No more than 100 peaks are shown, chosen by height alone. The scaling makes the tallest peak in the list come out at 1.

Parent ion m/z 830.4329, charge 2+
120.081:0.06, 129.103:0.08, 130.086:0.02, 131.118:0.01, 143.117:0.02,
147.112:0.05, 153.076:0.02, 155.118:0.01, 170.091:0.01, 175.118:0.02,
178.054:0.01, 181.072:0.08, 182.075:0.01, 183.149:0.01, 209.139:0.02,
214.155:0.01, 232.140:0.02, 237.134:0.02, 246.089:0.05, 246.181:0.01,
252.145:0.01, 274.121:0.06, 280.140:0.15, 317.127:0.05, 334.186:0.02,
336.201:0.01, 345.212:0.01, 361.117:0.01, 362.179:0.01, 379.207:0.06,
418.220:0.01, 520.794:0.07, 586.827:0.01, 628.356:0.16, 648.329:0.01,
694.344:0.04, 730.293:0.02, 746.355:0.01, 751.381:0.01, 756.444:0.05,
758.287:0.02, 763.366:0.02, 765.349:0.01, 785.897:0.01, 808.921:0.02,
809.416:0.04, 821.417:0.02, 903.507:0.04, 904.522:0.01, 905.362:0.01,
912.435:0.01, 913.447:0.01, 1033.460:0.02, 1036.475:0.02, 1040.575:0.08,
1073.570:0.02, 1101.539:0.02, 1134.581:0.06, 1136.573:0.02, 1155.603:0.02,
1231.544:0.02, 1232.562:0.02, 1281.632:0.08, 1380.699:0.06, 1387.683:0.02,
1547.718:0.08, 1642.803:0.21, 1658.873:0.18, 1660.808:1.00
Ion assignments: y1 (147.11); y2 (246.18); y6 (648.33); y7 (763.37); y11 (1134.58); y12 (1281.63); y13 (1380.70); b1 (181.07); b2 (280.14); b3 (379.21); y1-18 (129.10); y1-17 (130.09); b7-18 (751.38); a1 (153.08); a2 (252.15); parent-18^2 (821.42); imm(F) (120.08); b1+i (182.08)
Leading candidate: (carb)-HVVFGSVKDGMDVVK (fairly high, 90%)
Modified residues: carbamylation on the N-terminus
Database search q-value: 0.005
Source protein: Peptidyl-prolyl cis-trans isomerase (NEMVEDRAFT_v1g237586, A7SXN2)
Protein's organism: Nematostella vectensis
Observed mass: 1658.851 Da

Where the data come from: The sample under study is from Nematostella vectensis. Digest: trypsin. The mass spectrometer used for acquisition was Q Exactive. Fragment m/z values are singly charged equivalents where a charge could be assigned, and as recorded otherwise.